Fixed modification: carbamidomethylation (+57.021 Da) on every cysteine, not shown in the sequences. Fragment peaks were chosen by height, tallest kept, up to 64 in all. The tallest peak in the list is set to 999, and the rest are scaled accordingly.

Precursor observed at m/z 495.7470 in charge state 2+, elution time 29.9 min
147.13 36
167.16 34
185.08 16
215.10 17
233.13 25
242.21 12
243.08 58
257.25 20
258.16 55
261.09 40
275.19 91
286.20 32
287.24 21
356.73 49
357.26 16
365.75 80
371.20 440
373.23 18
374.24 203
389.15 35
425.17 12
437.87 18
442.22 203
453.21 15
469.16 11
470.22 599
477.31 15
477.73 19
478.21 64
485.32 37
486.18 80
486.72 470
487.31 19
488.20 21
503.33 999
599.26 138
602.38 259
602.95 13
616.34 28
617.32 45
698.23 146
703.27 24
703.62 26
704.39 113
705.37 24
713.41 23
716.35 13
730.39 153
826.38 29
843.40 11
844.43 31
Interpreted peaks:
147.13 y1 +K
275.19 y2 +Q
374.24 y3 +V
503.33 y4 +E
602.38 y5 +V
730.39 y6 +Q
365.75 y6^2+
261.09 b2 +EM
389.15 b3 +Q
488.20 b4 +V
617.32 b5 +E
716.35 b6 +V
257.25 y2-H2O
258.16 y2-NH3
485.32 y4-H2O
486.18 y4-NH3
713.41 y6-NH3
356.73 y6-H2O^2+
243.08 b2-H2O
371.20 b3-H2O
470.22 b4-H2O
599.26 b5-H2O
698.23 b6-H2O
826.38 b7-H2O
233.13 a2
486.72 prec-H2O^2+
Proposed sequence: EMQVEVQK (confidence 0.99)
Calculated mass: 989.4852 Da
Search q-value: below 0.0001
Protein's organism: Prymnesium parvum
Observed mass: 989.479 Da

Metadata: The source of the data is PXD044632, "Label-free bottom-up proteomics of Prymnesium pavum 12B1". The sample derives from Prymnesium parvum. Sample conditions: strain: 12B1; material: lyophilized cell pellet; extract: tryptic peptides (urea/SDS lysate). Digestion enzyme: trypsin. The measurements used Orbitrap Fusion as the mass spectrometer and CID for fragmentation. Fragments were measured at unit resolution, so match them within 0.5 m/z.